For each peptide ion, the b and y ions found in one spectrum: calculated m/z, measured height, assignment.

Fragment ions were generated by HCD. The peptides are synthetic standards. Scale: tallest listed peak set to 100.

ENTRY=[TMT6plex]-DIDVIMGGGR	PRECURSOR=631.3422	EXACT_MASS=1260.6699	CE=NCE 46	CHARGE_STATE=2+
# Peak m/z	Intensity	label
175.119	31	y1
232.140	4	y2
289.162	4	y3
345.197	42	b1
346.183	9	y4
458.281	10	b2
477.224	9	y5
573.308	100	b3
590.308	7	y6
672.377	32	b4
689.376	31	y7
785.461	8	b5
804.403	6	y8
917.487	10	y9

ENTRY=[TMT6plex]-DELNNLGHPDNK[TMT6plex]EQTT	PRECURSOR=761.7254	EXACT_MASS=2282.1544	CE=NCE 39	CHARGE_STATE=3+
# Peak m/z	Intensity	label
120.066	4	y1
221.113	3	y2
345.197	72	b1
474.240	98	b2
561.791	4	b8²⁺
581.301	3	y8²⁺
587.324	53	b3
649.831	2	y9²⁺
667.831	3	b10²⁺
701.367	77	b4
724.852	1	b11²⁺
815.410	100	b5
835.472	6	y5
928.494	31	b6
949.515	12	y6
985.515	52	b7
1064.542	6	y7
1082.555	1	b15²⁺
1122.574	4	b8
1161.595	29	y8
1355.675	1	y10

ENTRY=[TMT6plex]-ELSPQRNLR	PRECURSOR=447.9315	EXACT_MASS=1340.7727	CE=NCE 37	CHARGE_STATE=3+
# Peak m/z	Intensity	label
175.119	100	y1
288.203	9	y2
359.213	56	b1
392.233	8	y6²⁺
402.246	19	y3
435.749	6	y7²⁺
470.774	16	b6²⁺
472.297	60	b2
492.291	26	y8²⁺
527.796	20	b7²⁺
559.329	72	b3
584.338	16	b8²⁺
783.458	5	y6
784.440	6	b5
870.490	5	y7

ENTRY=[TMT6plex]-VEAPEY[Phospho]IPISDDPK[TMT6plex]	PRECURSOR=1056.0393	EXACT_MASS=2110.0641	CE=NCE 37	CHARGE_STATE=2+
# Peak m/z	Intensity	label
329.239	11	b1
376.276	10	y1
458.281	28	b2
473.328	100	y2
529.318	22	b3
588.355	6	y3
703.382	1	y4
755.414	7	b5
790.414	5	y5
998.443	8	b6
1000.551	10	y7
1111.527	7	b7
1321.664	1	b9
1523.723	1	b11
1638.750	3	b12

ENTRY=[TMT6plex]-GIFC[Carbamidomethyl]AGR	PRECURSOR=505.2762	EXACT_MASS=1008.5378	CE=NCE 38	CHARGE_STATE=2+
# Peak m/z	Intensity	label
175.119	100	y1
232.140	9	y2
287.192	38	b1
303.178	15	y3
400.276	72	b2
463.208	12	y4
547.344	68	b3
610.277	22	y5
707.375	45	b4
723.361	8	y6
778.412	22	b5
835.433	24	b6

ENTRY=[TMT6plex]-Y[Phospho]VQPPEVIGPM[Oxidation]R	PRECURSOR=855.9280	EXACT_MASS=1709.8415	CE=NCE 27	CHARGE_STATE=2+
# Peak m/z	Intensity	label
175.119	15	y1
419.207	6	y3
473.200	26	b1
476.229	31	y4
572.268	23	b2
589.313	8	y5
688.381	14	y6
700.327	100	b3
797.380	6	b4
914.476	5	y8
1011.529	58	y9
1023.475	21	b6
1122.543	19	b7
1139.588	8	y10
1235.627	22	b8
1238.656	9	y11
1292.649	9	b9
1536.737	5	b11

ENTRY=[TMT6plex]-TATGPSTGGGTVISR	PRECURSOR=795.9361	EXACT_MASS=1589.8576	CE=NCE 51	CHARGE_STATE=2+
# Peak m/z	Intensity	label
175.119	79	y1
262.151	20	y2
331.218	100	b1
375.235	8	y3
402.255	62	b2
474.303	7	y4
503.303	40	b3
560.324	66	b4
632.373	2	y6
657.377	2	b5
689.394	2	y7
744.409	11	b6
746.416	6	y8
845.457	3	b7
847.463	3	y9
902.478	2	b8
934.495	2	y10
959.500	3	b9
1016.521	4	b10
1031.548	2	y11
1088.569	2	y12

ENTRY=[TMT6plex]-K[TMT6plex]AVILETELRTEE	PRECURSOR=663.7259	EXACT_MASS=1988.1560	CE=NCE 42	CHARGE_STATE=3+
# Peak m/z	Intensity	label
148.060	12	y1
294.218	54	b1²⁺
329.736	75	b2²⁺
378.151	2	y3
379.270	100	b3²⁺
435.812	54	b4²⁺
492.355	30	b5²⁺
534.252	5	y4
556.876	29	b6²⁺
587.428	22	b1
607.400	15	b7²⁺
647.336	30	y5
658.465	11	b2
671.921	12	b8²⁺
728.463	4	b9²⁺
757.534	9	b3
776.378	4	y6
870.618	6	b4
877.426	16	y7
983.702	2	b5
1006.469	8	y8
1119.553	12	y9
1232.637	10	y10
1331.705	3	y11
1402.742	6	y12

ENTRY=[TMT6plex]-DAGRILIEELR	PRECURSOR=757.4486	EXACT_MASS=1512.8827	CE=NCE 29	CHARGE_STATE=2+
# Peak m/z	Intensity	label
175.119	31	y1
288.203	54	y2
345.197	16	b1
417.246	11	y3
549.329	2	b8²⁺
549.835	2	y9²⁺
585.354	100	y10²⁺
613.851	4	b9²⁺
629.357	3	b4
659.372	3	y5
670.393	5	b10²⁺
772.456	2	y6
885.540	4	y7
1041.641	2	y8
1097.652	5	b8
1098.663	3	y9
1169.700	4	y10
1226.694	20	b9
1339.778	4	b10

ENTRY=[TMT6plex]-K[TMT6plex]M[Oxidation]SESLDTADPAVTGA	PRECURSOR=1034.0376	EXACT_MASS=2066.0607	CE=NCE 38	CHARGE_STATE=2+
# Peak m/z	Intensity	label
147.076	5	y2
248.124	13	y3
347.193	4	y4
515.282	11	y6
587.428	17	b1
683.868	21	b8²⁺
719.387	12	b9²⁺
734.464	1	b2
776.900	100	b10²⁺
825.426	11	b11²⁺
860.945	8	b12²⁺
950.538	3	b4
1037.570	3	b5
1150.654	1	b6
1265.681	5	b7
1366.729	1	b8
1437.766	1	b9
1552.793	4	b10

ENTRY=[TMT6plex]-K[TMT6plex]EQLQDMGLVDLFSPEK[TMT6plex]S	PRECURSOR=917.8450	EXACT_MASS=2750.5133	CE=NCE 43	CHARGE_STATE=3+
# Peak m/z	Intensity	label
294.218	2	b1²⁺
345.205	4	y4²⁺
358.739	12	b2²⁺
422.768	25	b3²⁺
463.308	18	y2
479.310	9	b4²⁺
543.340	16	b5²⁺
587.428	7	b1
592.350	14	y3
600.853	100	b6²⁺
666.373	19	b7²⁺
689.403	42	y4
694.884	55	b8²⁺
716.471	8	b2
751.426	8	b9²⁺
776.435	22	y5
800.960	2	b10²⁺
844.529	9	b3
858.474	10	b11²⁺
923.504	10	y6
957.613	5	b4
1036.588	3	y7
1085.672	4	b5
1151.615	3	y8
1200.699	8	b6
1250.683	2	y9
1331.739	1	b7
1388.761	3	b8

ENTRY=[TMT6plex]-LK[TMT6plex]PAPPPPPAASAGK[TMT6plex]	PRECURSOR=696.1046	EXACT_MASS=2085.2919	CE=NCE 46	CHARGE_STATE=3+
# Peak m/z	Intensity	label
343.254	15	b1
350.760	54	b2²⁺
376.276	8	y1
399.286	10	b3²⁺
415.750	4	y7²⁺
433.297	19	y2
434.805	100	b4²⁺
464.277	15	y8²⁺
483.331	23	b5²⁺
504.334	12	y3
512.803	2	y9²⁺
531.857	1	b6²⁺
591.366	17	y4
662.403	13	y5
700.512	18	b2
733.441	9	y6
797.565	4	b3
830.493	24	y7
868.602	8	b4
927.546	16	y8
1024.599	4	y9

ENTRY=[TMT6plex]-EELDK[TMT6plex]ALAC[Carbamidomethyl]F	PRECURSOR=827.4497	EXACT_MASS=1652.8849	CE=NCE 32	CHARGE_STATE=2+
# Peak m/z	Intensity	label
326.117	14	y2
359.213	16	b1
397.154	2	y3
488.255	21	b2
537.316	20	b5²⁺
572.834	52	b6²⁺
601.339	10	b3
629.376	100	b7²⁺
664.895	94	b8²⁺
716.366	79	b4
744.910	72	b9²⁺
938.533	59	y6
1053.560	12	y7
1073.624	7	b5
1144.661	9	b6
1166.644	13	y8
1257.745	8	b7
1295.687	15	y9
1328.783	14	b8

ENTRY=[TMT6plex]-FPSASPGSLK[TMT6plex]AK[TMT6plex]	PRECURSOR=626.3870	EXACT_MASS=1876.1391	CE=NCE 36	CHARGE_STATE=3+
# Peak m/z	Intensity	label
376.276	7	y1
377.239	51	b1
402.789	4	y3²⁺
447.313	10	y2
459.331	3	y4²⁺
474.291	2	b2
502.847	4	y5²⁺
531.358	1	y6²⁺
561.323	3	b3
579.884	31	y7²⁺
623.400	12	y8²⁺
632.361	6	b4
658.919	7	y9²⁺
702.435	10	y10²⁺
715.924	6	b10²⁺
719.393	10	b5
750.961	100	y11²⁺
804.571	5	y3
873.467	1	b7
917.655	2	y4
960.499	2	b8
1061.708	3	y6
1073.583	1	b9
1158.761	15	y7
1245.793	4	y8
1316.830	1	y9
1403.862	2	y10